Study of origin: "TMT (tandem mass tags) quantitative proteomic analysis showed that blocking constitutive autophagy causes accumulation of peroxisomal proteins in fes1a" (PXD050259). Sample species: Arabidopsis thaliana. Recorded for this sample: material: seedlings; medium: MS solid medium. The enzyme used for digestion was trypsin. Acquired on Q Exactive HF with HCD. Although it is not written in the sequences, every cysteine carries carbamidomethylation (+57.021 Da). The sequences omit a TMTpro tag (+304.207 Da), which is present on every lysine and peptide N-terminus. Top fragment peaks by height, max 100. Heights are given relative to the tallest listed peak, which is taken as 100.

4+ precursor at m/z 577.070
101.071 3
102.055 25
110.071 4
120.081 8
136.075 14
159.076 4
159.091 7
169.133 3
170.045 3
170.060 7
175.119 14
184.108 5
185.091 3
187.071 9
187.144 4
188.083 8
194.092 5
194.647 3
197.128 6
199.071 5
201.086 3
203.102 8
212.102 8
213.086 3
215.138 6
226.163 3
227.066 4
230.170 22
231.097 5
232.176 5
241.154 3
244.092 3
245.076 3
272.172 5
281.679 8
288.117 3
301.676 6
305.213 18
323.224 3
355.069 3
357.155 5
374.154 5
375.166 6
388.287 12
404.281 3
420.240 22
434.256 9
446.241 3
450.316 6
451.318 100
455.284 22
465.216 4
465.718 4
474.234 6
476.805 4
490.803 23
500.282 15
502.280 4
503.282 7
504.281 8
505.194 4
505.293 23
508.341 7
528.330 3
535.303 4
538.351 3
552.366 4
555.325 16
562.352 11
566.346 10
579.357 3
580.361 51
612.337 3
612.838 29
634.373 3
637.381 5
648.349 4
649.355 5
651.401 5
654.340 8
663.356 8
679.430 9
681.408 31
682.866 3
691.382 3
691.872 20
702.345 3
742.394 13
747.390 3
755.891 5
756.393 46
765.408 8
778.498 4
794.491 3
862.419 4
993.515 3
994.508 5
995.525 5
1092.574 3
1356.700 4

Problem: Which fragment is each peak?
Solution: 451.318 = y1 | 226.163 = y1^2+ | 580.361 = y2 | 681.408 = y3 | 794.491 = y4 | 420.240 = b1 | 455.284 = b3^2+ | 490.803 = b4^2+ | 555.325 = b5^2+ | 612.838 = b6^2+ | 663.356 = b7^2+ | 691.872 = b8^2+ | 756.393 = b9^2+ | 562.352 = y2-18 | 281.679 = y2-18^2+ | 654.340 = y9-18^2+ | 682.866 = b8-18^2+ | 747.390 = b9-18^2+ | 159.076 = TG internal | 187.071 = GE internal | 187.144 = LT-28 internal | 197.128 = LT-18 internal | 201.086 = AE internal | 203.102 = TE-28 internal | 213.086 = TE-18 internal | 215.138 = LT internal | 227.066 = ED-18 internal | 231.097 = TE internal | 245.076 = ED internal | 288.117 = TGE internal | 102.055 = E immonium | 305.213 = whole tag

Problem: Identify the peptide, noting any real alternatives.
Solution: N[Deamidated]GKAEDTGELTEK - secure, 99%